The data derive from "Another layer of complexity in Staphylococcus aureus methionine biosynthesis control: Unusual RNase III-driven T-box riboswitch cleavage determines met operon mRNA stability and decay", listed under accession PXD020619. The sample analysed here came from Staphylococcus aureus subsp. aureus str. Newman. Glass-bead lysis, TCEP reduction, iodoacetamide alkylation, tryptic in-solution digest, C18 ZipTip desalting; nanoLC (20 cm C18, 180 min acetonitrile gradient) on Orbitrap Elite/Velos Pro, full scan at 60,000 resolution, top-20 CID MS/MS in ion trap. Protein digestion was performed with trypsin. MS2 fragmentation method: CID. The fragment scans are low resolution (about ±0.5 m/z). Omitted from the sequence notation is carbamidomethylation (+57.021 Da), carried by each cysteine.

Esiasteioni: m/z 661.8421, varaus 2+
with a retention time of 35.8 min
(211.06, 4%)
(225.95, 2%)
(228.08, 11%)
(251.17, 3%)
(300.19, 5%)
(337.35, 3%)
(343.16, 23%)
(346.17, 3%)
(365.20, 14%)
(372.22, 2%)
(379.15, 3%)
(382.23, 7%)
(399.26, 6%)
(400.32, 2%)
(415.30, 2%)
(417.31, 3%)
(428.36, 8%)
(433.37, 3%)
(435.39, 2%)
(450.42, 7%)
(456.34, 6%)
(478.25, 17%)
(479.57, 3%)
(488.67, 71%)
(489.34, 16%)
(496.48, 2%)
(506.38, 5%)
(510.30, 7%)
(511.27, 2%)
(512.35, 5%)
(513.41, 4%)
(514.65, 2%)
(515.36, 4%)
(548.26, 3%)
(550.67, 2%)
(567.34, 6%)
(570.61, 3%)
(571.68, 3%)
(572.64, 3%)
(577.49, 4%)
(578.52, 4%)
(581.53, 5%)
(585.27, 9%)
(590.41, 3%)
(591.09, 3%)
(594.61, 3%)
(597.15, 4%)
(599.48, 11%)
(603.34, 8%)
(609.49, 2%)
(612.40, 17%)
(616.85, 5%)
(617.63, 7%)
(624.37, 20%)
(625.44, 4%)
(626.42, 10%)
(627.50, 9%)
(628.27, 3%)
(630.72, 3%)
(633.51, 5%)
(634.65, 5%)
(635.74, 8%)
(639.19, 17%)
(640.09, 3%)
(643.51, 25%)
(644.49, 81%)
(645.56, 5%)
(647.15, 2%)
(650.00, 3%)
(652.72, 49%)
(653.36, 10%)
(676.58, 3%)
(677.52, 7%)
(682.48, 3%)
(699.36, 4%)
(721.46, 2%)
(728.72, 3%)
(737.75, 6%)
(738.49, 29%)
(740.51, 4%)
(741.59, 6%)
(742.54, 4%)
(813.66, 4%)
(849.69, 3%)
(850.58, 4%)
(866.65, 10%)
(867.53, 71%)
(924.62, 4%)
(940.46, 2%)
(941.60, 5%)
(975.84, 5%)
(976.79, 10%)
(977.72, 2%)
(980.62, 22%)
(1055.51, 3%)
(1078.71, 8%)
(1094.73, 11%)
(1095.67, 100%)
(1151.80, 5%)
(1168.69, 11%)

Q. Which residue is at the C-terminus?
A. It is lysine (K).

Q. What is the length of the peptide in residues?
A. Length: 11 residues.

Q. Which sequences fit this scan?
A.
1) VQDIENNQNLK[+8.0142] 0.99

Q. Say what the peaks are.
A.
510.30,y4
624.37,y5
738.49,y6
867.53,y7
980.62,y8
1095.67,y9
612.40,y10++
228.08,b2
343.16,b3
456.34,b4
585.27,b5
699.36,b6
941.60,b8
1055.51,b9
1168.69,b10
721.46,y6-NH3
567.34,b5-H2O
682.48,b6-NH3
428.36,a4
652.72,p-H2O++
511.27,y4 isotope
625.44,y5 isotope

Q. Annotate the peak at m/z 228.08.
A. Peak m/z 228.08 -> b2: the first 2 residues (VQ), charge 1+.

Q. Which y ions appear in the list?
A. y4, y5, y6, y7, y8, y9 and y10.